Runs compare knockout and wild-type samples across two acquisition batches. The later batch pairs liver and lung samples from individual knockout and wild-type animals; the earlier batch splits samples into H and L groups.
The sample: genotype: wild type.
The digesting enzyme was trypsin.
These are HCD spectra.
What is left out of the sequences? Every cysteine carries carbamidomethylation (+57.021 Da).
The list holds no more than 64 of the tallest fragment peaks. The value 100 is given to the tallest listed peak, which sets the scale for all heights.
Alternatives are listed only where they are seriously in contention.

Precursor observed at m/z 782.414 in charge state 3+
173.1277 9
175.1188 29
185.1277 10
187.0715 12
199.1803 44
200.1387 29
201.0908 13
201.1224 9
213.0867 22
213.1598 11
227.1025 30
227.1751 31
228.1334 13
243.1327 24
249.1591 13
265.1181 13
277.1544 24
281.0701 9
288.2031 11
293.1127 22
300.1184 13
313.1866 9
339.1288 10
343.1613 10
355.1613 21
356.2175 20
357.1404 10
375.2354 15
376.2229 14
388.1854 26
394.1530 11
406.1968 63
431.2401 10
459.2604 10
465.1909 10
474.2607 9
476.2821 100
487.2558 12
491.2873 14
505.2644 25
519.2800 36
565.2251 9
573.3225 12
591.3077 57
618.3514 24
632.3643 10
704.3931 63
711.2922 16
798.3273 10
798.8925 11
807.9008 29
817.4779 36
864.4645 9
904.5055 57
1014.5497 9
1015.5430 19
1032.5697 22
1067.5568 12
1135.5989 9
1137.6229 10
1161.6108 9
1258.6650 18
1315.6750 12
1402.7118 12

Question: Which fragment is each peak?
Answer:
175.1188: y1
288.2031: y2
375.2354: y3
476.2821: y4
591.3077: y5
704.3931: y6
817.4779: y7
904.5055: y8
1032.5697: y9
1161.6108: y10
1258.6650: y11
1315.6750: y12
1402.7118: y13
807.9008: y15^2
227.1751: b2
356.2175: b3
519.2800: b4
632.3643: b5
459.2604: y4-NH3
1014.5497: y9-H2O
1015.5430: y9-NH3
798.8925: y15-H2O^2
199.1803: a2
491.2873: a4
173.1277: SL-CO internal
201.1224: SL internal
213.0867: PD internal
213.1598: LV internal
227.1025: PE internal
243.1327: IE internal
249.1591: YL-CO internal
265.1181: EY-CO internal
277.1544: YL internal
293.1127: EY internal
300.1184: PDS internal
355.1613: PEQ internal
357.1404: PDSG internal
376.2229: YLV internal
388.1854: IEY-H2O internal
406.1968: IEY internal
505.2644: EYLV internal

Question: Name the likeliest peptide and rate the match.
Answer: IIEYLVPDSGPEQSLLDTSLR 99%

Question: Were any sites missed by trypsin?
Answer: Count: 0.

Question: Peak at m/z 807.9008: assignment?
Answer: For m/z 807.9008, the assignment is y15^2: the last 15 residues (PDSGPEQSLLDTSLR), charge 2+.